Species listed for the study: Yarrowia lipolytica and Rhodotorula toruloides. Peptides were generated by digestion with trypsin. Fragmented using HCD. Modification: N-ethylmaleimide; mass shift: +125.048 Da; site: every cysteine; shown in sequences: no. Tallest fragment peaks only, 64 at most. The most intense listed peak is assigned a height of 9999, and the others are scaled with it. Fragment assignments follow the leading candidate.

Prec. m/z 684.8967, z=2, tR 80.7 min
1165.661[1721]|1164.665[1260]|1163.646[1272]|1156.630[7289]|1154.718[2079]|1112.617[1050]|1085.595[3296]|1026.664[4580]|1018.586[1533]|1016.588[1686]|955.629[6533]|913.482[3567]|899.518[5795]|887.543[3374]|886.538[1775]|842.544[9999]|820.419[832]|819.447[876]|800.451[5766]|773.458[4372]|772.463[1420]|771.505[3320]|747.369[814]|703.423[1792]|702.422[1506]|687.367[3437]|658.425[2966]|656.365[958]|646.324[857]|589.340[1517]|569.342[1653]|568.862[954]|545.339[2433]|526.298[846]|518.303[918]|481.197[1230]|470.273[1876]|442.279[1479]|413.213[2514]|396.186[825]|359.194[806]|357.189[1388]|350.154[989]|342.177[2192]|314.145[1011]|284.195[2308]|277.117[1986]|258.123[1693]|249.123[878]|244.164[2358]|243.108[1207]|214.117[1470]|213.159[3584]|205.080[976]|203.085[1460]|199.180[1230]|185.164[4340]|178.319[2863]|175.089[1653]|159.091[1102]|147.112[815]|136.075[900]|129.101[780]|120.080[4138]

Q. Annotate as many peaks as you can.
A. 129.101: y1-H2O, 147.112: y1, 159.091: imm(W), 185.164: a2, 213.159: b2, 244.164: y2, 284.195: b3, 357.189: int. VAW, 359.194: y3, 442.279: a4, 470.273: b4, 569.342: b5, 687.367: y6, 800.451: y7, 899.518: y8, 1085.595: y9, 1156.630: y10

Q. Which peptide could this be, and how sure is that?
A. IVAWVLSLQDPK
Est. probability: 0.99
Lower-ranked matches: none

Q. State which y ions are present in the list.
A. y1, y2, y3, y6, y7, y8, y9 and y10.

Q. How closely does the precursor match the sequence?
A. Calculated m/z 684.8979 implies an error of -1.8 ppm.

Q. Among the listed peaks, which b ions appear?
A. b2, b3, b4 and b5.

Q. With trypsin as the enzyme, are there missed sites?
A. Count: 0.